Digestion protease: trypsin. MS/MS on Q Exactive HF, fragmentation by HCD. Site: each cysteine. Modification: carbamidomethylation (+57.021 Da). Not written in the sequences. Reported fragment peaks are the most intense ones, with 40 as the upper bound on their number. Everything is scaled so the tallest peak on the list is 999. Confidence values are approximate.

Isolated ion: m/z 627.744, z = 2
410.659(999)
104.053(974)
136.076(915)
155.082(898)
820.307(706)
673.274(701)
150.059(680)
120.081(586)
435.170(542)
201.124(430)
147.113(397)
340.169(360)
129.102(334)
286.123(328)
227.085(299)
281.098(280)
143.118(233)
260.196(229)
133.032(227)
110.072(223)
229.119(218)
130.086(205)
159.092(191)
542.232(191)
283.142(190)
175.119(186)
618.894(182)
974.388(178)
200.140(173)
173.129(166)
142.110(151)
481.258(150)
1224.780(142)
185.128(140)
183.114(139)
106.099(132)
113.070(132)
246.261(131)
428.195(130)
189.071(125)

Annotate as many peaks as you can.
y1 +M: 150.059
y2 +M: 281.098
y4 +PG: 435.170
b5: 428.195
b7 +GG: 542.232
b8 +M: 673.274
b9 +M(+15.99): 820.307
b11 +PG: 974.388
internal PMG: 286.123
Imm-M: 104.053

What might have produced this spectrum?
APMGAGGMM(+15.99)PGMM - 0.98

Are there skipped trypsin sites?
Zero.

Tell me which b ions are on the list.
b5, b7, b8, b9 and b11.